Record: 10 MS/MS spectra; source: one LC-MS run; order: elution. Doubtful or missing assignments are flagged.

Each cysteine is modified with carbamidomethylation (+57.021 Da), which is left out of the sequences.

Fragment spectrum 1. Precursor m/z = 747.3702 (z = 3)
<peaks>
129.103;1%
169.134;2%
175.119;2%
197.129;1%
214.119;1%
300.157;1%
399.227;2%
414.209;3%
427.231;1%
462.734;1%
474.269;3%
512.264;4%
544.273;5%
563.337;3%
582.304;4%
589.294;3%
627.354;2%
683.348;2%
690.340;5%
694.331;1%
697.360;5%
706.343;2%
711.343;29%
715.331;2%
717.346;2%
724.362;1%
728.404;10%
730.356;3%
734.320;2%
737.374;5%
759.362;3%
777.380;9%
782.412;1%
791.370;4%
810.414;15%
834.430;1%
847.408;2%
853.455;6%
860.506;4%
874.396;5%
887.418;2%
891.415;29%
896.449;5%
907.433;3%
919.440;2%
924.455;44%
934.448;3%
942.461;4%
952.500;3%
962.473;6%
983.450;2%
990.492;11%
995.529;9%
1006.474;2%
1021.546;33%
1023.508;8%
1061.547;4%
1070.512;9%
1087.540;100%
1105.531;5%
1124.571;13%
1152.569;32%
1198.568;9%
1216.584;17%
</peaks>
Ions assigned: y1 175.119; y4 474.269; y5 589.294; y6 690.340; y7 777.380; y8 891.415; y9 990.492; y10 1087.540; y10 2+ 544.273; y11 1216.584; b3 414.209; b5 582.304; b6 711.343; b7 810.414; b8 924.455; b8 2+ 462.734; b9 1023.508; b9 2+ 512.264; b10 1152.569; y7-H2O 759.362; y8-NH3 874.396; y10-NH3 1070.512; y11-H2O 1198.568; y13-H2O 2+ 706.343; b8-NH3 907.433; a6 683.348; a7 782.412; a9 995.529; a10 1124.571; int. PV-CO 169.134; int. PV 197.129; int. VN 214.119; int. AEV 300.157
Candidate: RQEPAEVNVEPVNSTDELGR via the M+1 peak, 0.99
Bond coverage: 14 of 19; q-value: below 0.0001

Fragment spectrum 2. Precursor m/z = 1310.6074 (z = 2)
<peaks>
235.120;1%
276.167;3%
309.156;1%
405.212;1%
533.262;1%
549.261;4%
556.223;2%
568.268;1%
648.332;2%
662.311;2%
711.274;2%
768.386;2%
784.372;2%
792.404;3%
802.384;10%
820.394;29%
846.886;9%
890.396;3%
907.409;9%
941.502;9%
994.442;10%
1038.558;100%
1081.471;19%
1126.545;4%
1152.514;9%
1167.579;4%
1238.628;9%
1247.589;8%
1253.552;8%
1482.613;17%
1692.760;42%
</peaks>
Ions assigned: y2 276.167; y5 549.261; y6 648.332; y9 941.502; y10 1038.558; y11 1167.579; y12 1238.628
Candidate: ADFSVDQESGETDAEPPPVVSADTR via the M+1 peak, 0.90
Bond coverage: 7 of 24; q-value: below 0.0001

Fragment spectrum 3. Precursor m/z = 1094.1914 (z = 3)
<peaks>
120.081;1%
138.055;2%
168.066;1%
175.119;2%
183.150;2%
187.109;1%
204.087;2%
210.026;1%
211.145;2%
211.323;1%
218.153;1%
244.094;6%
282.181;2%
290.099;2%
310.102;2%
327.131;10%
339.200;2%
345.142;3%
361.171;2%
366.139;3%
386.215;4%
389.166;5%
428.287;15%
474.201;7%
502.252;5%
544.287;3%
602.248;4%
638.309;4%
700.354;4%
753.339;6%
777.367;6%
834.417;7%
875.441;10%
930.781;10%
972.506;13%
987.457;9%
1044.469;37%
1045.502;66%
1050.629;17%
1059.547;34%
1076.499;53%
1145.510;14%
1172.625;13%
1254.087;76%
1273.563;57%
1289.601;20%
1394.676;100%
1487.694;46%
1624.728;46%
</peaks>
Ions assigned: y1 175.119; y3 386.215; y5 544.287; y10 1044.469; y11 1145.510; y13 1273.563; y15 1487.694; y16 1624.728; y26 2+ 1254.087; y27 2+ 1289.601; y29 2+ 1394.676; b2 244.094; b3 345.142; b3-H2O 327.131; b4-H2O 474.201; int. PL-CO 183.150; int. PL 211.145; int. PLA 282.181; F immonium 120.081
Candidate: NETFPLAGPQTQASGGVHTLGATGPCGEASPNR via the M+1 peak, 0.90
Bond coverage: 13 of 32; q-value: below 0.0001

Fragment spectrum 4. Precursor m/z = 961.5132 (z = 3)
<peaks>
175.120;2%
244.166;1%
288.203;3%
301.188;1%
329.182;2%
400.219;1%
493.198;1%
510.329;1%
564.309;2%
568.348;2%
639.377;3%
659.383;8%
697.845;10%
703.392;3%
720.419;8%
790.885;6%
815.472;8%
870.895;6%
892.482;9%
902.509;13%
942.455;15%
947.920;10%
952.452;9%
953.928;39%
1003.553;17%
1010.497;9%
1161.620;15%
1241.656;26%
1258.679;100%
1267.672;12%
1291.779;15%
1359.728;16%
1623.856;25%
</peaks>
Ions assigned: y1 175.120; y6 659.383; y8 815.472; y9 902.509; y10 1003.553; y12 1161.620; y13 1258.679; y14 1359.728; y26 2+ 1241.656; b4 329.182; b5 400.219; b18 1623.856; a4 301.188
Candidate: ASGLAGEGSQRPGVAALTPSATSGVTAIQAR via the M+1 peak, 0.90
Bond coverage: 10 of 30; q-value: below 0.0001

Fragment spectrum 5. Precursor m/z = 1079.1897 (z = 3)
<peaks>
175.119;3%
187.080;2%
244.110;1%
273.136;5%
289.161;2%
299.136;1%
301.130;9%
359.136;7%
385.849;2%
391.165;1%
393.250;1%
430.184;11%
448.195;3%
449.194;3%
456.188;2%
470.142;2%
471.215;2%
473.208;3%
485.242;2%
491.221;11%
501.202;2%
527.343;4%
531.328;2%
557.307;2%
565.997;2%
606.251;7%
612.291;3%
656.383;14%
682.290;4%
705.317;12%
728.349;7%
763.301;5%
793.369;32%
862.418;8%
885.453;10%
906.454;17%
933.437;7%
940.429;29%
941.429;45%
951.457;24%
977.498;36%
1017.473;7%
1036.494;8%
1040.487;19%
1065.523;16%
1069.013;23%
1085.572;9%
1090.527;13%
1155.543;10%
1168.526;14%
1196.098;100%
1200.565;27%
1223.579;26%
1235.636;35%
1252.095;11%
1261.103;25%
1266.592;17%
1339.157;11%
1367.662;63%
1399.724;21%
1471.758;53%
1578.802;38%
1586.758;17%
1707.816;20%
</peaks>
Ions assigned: y1 175.119; y4 527.343; y5 656.383; y7 885.453; y10 1200.565; y16 2+ 941.429; y21 2+ 1196.098; b2 244.110; b3 359.136; b5 501.202; b10 940.429; b20 2+ 1017.473; y22-NH3 2+ 1252.095; b19-NH3 2+ 951.457
Candidate: GWDAAGGVEPVITVPQGFHDAEDNDEPVRR via the M+2 peak, 0.90
Bond coverage: 11 of 29; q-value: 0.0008

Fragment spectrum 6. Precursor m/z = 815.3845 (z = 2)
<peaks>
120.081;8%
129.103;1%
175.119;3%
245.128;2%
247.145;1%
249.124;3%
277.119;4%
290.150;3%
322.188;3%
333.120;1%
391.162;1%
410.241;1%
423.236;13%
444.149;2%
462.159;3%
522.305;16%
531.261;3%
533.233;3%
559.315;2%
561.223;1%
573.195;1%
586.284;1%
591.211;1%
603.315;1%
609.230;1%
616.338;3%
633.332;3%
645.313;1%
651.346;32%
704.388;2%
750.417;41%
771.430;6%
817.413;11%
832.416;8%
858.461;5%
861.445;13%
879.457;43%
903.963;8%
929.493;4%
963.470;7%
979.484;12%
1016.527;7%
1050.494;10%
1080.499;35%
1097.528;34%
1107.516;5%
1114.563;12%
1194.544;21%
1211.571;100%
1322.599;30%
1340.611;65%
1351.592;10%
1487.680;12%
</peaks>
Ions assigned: y1 175.119; y2 322.188; y3 423.236; y4 522.305; y5 651.346; y6 750.417; y7 879.457; y8 1097.528; y9 1211.571; y10 1340.611; y11 1487.680; b3 290.150; b5 533.233; y5-H2O 633.332; y7-H2O 861.445; y8-NH3 1080.499; y9-NH3 1194.544; y10-H2O 1322.599; int. TF 249.124; int. FE 277.119; int. NW[+31.9898] 333.120; int. FEN 391.162; int. FENW[+31.9898] 609.230; F immonium 120.081
Candidate: AAFENW[+31.9898]EVEVTFR, 0.90
Bond coverage: 11 of 12; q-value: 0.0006

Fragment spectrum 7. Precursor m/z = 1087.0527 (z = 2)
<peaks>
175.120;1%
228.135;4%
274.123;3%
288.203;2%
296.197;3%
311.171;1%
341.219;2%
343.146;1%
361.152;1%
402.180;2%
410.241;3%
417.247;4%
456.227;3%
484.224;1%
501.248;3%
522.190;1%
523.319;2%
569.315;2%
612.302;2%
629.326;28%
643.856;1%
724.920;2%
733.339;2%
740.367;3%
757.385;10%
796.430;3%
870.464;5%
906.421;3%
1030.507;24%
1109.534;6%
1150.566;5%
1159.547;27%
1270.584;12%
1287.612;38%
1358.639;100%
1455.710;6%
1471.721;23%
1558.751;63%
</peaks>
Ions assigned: y1 175.120; y2 288.203; y3 417.247; y5 629.326; y6 757.385; y7 870.464; y8 1030.507; y9 1159.547; y10 1287.612; y11 1358.639; y12 1471.721; y13 1558.751; b2 228.135; b3 341.219; b4 501.248; y5-NH3 612.302; y6-NH3 740.367; y10-NH3 1270.584; b4-NH3 484.224; b7-H2O 796.430; int. LC 274.123; int. CLS-H2O 343.146; int. CLS 361.152; int. QLC 402.180
Candidate: VQLCLSIAQECIQPDELR via the M+1 peak, 0.99
Bond coverage: 15 of 17; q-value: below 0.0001

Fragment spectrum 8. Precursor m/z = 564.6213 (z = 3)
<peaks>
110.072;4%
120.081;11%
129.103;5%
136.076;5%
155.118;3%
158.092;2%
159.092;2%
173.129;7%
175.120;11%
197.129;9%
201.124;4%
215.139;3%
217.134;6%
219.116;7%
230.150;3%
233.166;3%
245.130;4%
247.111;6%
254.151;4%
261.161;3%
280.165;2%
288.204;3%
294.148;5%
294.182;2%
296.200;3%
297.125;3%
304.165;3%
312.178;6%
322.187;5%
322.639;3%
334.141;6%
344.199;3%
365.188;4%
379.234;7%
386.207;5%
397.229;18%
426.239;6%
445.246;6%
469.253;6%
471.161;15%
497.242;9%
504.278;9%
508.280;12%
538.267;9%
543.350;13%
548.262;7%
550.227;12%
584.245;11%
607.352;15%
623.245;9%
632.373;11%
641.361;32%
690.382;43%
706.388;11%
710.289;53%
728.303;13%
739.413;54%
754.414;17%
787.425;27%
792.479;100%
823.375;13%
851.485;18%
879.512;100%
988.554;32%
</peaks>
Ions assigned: y2 294.148; y4 508.280; y5 607.352; y6 754.414; y7 851.485; y7 2+ 426.239; b3 471.161; b4 584.245; b6 728.303; y1-H2O 129.103; y2-CH4SO 230.150; y5-CH4SO 543.350; b5-H2O 623.245; b6-H2O 710.289; b7-H2O 823.375; int. PFV 344.199; int. SIPF 445.246; H immonium 110.072; F immonium 120.081; W immonium 159.092
Candidate: DW[+31.9898]HLGSIPFVTLM[+15.9949]K, 0.85; none of these, 0.15
Bond coverage: 8 of 13; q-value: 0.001

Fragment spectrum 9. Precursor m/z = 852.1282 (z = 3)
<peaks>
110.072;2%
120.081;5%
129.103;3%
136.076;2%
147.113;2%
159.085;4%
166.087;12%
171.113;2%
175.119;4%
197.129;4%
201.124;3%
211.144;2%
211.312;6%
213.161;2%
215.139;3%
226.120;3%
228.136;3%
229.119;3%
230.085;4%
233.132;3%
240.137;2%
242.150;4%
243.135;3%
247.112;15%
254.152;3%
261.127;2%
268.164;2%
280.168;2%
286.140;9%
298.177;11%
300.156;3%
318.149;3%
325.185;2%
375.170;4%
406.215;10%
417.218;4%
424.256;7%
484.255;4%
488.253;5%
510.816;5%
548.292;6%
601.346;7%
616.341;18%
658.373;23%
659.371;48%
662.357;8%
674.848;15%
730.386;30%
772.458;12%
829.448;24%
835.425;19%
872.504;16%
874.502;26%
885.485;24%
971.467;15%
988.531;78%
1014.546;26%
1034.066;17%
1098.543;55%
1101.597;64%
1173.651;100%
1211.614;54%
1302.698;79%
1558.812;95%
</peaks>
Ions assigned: y1 147.113; y3 406.215; y8 2+ 484.255; y9 1098.543; y10 1211.614; y11 2+ 674.848; y13 1558.812; b2 247.112; b4 417.218; b5 488.253; y1-H2O 129.103; y7-NH3 835.425; b5-CH4SO 424.256; int. GAP 226.120; int. IGA 242.150; int. PVT-H2O 280.168; int. PVT 298.177; int. M[+15.9949]IG 318.149; H immonium 110.072; F immonium 120.081
Candidate: VM[+15.9949]IGAPVTPLPIHLMDLSFVCVK via the M+1 peak, 0.90
Bond coverage: 10 of 22; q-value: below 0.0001

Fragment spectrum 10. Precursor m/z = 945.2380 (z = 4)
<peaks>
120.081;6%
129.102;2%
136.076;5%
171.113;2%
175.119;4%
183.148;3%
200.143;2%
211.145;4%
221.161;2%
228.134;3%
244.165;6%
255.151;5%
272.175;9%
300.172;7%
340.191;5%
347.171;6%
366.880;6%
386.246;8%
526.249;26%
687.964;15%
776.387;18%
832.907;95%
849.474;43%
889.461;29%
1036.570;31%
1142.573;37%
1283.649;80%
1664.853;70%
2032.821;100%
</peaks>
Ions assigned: y1 175.119; y7 776.387; y12 1283.649; y17 1664.853; y17 2+ 832.907; y18 2+ 889.461; y22 2+ 1142.573; b2 300.172; a2 272.175; int. LG 171.113; int. LP-CO 183.148; int. LP 211.145; int. LGG 228.134; int. FAQ 347.171; int. PLEAD 526.249; F immonium 120.081; Y immonium 136.076
Candidate: WLPLEADPLLFAQYVN[+0.9840]ELGGPVAAAVEHGGETEKR, 0.40; WLPLEADPLLFAQYVNELGGPVAAAVEHGGETEKR via the M+1 peak, 0.15; none of these, 0.45

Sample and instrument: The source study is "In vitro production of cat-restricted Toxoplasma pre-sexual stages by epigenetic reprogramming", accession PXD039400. The study's record names Homo sapiens and Toxoplasma gondii RH. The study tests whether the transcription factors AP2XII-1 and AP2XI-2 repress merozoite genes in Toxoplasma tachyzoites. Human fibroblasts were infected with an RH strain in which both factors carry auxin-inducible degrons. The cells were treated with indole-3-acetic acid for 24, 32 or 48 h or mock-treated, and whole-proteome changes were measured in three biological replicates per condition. Infected human fibroblasts were lysed in cell lysis buffer. Proteins were stacked on a NuPAGE gel and digested in-gel with trypsin. NanoLC-MS/MS used a 200 cm µPAC column, a 360-min gradient and a Q Exactive HF. Recorded for this sample: strain: RH AP2XII-1 mAID / AP2XI-2 mAID; material: infected human foreskin fibroblast cells; genotype: AP2XII-1 and AP2XI-2 conditional double knockdown (auxin-inducible degron); treatment: indole-3-acetic acid (AP2 depletion); time: 48 h; medium: DMEM with 10% fetal bovine serum. Proteolysis: trypsin. The experiment used Q Exactive HF as its mass spectrometer.